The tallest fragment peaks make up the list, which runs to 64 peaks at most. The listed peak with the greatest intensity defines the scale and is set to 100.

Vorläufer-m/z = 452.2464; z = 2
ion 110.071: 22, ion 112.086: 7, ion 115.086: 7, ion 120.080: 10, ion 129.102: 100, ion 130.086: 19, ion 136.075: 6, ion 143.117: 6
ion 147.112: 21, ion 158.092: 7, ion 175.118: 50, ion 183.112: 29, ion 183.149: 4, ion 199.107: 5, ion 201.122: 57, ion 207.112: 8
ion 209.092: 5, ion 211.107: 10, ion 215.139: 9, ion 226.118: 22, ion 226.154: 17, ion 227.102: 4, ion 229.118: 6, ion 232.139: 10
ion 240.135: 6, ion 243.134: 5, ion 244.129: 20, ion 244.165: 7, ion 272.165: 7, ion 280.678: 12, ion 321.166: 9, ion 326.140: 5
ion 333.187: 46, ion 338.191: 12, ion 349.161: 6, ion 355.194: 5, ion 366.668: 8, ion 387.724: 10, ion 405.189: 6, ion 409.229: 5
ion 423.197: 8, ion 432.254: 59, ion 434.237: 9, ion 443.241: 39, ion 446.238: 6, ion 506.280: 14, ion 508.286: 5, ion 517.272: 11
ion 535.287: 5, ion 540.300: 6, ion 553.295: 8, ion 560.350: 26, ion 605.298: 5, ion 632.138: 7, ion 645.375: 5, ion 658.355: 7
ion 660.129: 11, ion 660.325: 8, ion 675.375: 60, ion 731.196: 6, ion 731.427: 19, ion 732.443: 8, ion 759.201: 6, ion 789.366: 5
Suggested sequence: EVDKVTGR
Reliability: high
Molecular formula: C37H66N12O14; Theoretical neutral mass: 902.4821 Da; Mass error: -4.3 ppm; Matched intensity: 48%; Bonds covered: 7 of 7; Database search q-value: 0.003; Source protein: Small ribosomal subunit protein eS21 (RPS21, P63220); Location: 38-45; Protein's organism: Homo sapiens; Measured neutral mass: 902.478 Da; Peptide ends: one end was not made by the enzyme; Residues the ladder does not order: none
Fragment annotation: 112.086 (immonium R-NH3) | 158.092 (y1-NH3) | 175.118 (y1) | 201.122 (a2) | 211.107 (b2-H2O) | 229.118 (b2) | 232.139 (y2) | 244.129 (int(DK)) | 272.165 (y5-NH3^2) | 280.678 (y5^2) | 333.187 (y3) | 338.191 (y6^2) | 387.724 (y7^2) | 432.254 (y4) | 443.241 (p-H2O^2) | 553.295 (b5-H2O) | 560.350 (y5) | 658.355 (y6-NH3) | 675.375 (y6)

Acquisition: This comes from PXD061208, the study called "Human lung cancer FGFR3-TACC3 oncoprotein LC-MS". In terms of species, the sample is from Homo sapiens. The enzyme used for digestion was trypsin. Fragmentation: HCD; instrument: Orbitrap Exploris 480.